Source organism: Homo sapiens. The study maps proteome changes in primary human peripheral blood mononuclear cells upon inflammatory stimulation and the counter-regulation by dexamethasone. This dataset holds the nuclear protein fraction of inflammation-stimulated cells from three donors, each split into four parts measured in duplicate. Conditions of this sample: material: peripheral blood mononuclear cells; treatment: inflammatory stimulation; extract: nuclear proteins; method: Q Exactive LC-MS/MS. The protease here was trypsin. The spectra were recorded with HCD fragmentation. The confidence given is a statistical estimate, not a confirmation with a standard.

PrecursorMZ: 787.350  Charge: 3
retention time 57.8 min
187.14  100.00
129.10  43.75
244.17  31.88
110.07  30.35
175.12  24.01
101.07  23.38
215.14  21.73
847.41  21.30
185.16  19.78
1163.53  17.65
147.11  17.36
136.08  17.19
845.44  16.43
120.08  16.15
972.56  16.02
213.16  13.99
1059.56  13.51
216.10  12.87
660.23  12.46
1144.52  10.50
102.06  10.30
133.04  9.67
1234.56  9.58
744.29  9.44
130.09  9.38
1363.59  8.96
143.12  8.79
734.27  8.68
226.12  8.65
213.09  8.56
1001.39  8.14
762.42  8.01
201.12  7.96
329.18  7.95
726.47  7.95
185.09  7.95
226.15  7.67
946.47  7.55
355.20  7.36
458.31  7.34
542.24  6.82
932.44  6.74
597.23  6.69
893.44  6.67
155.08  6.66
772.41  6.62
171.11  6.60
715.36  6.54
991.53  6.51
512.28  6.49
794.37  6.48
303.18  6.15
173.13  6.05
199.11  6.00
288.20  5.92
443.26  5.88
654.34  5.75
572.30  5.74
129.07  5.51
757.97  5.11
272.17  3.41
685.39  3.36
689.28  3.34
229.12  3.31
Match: TLSN[+0.9840]EEHFQEPDC[+57.0215]SLEAQPK
Confidence: weak, 45%
Alternatives: TLSNEEHFQ[+0.9840]EPDC[+57.0215]SLEAQPK (weak, 40%)
From protein: Ninein (NIN, Q8N4C6); Residues: 78-97; Protein's organism: Homo sapiens
Assignments for the leading candidate: 187.14 -> a2, 129.10 -> y1-H2O, 244.17 -> y2, 110.07 -> imm. H, 101.07 -> imm. Q, 215.14 -> b2, 147.11 -> y1, 120.08 -> imm. F, 1144.52 -> y10, 102.06 -> imm. E, 133.04 -> imm. C(cam), 130.09 -> y1-NH3, 226.15 -> y2-H2O, 355.20 -> y3-NH3, 542.24 -> internal EHFQ, 932.44 -> y8, 772.41 -> y7, 443.26 -> y4, 572.30 -> y5, 685.39 -> y6